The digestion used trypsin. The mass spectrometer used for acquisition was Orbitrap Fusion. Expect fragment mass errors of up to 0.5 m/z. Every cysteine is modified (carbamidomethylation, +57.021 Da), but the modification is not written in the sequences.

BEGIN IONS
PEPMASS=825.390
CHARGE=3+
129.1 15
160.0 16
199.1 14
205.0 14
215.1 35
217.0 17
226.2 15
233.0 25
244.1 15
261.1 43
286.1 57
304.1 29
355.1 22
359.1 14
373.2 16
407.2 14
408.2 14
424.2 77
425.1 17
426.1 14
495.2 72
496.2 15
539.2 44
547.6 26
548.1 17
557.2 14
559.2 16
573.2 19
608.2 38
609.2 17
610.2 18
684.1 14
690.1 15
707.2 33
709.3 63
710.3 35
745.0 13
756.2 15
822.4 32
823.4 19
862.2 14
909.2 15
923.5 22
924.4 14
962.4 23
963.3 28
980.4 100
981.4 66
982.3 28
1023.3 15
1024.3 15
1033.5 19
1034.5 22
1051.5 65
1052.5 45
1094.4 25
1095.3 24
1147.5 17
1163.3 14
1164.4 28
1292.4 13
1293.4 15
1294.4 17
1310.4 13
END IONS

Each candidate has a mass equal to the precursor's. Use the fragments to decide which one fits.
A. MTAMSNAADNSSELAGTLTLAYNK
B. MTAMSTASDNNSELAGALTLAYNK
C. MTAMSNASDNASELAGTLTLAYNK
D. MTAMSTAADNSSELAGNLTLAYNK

Best fit: C

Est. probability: 0.99
Annotated peaks: 261.1 -> y(2); 424.2 -> y(3); 495.2 -> y(4); 608.2 -> y(5); 709.3 -> y(6); 355.1 -> y(6) 2+; 822.4 -> y(7); 923.5 -> y(8); 980.4 -> y(9); 1051.5 -> y(10); 233.0 -> b(2); 304.1 -> b(3); 707.2 -> b(7); 909.2 -> b(9); 1023.3 -> b(10); 1094.4 -> b(11); 1310.4 -> b(13); 129.1 -> y(1)-H2O; 962.4 -> y(9)-H2O; 1033.5 -> y(10)-H2O; 1034.5 -> y(10)-NH3; 286.1 -> b(3)-H2O; 690.1 -> b(7)-NH3; 1292.4 -> b(13)-H2O; 205.0 -> a(2); 407.2 -> y(3)-NH3 or a(4); 1164.4 -> b(23) 2+ or b(12)-NH3; 425.1 -> y(3) M+1; 496.2 -> y(4) M+1; 609.2 -> y(5) M+1; 710.3 -> y(6) M+1; 823.4 -> y(7) M+1; 924.4 -> y(8) M+1; 981.4 -> y(9) M+1; 1052.5 -> y(10) M+1